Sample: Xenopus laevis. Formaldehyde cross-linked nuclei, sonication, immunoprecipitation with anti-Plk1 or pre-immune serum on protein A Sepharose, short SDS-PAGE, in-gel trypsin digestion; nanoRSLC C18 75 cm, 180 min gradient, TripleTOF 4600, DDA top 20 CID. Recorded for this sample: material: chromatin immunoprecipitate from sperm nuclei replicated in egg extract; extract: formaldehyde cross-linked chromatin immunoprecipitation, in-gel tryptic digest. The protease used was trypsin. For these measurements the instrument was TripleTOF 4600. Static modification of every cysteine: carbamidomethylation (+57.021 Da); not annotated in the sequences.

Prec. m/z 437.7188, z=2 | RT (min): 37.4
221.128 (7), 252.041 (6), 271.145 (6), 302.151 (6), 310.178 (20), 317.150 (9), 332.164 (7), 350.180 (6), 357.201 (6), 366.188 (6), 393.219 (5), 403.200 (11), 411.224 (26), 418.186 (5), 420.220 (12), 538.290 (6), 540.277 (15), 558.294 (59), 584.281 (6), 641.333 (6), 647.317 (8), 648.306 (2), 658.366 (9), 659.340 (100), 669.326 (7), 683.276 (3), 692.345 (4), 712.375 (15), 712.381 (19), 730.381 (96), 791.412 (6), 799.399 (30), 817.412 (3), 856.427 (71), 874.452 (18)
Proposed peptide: GSATFTYK
Confidence: almost certain, 99%
Formula: C40H59N9O13; Mass error: -0.2 ppm; Share of listed intensity explained: 62%; Backbone bonds with an ion: 6 of 7; Neutral mass: 873.423 Da
Fragment ions: 310.178 is y2 | 411.224 is y3 | 558.294 is y4 | 659.340 is y5 | 730.381 is y6 | 817.412 is y7 | 317.150 is b4 | 393.219 is y3-H2O | 540.277 is y4-H2O | 641.333 is y5-H2O | 712.375 is y6-H2O | 799.399 is y7-H2O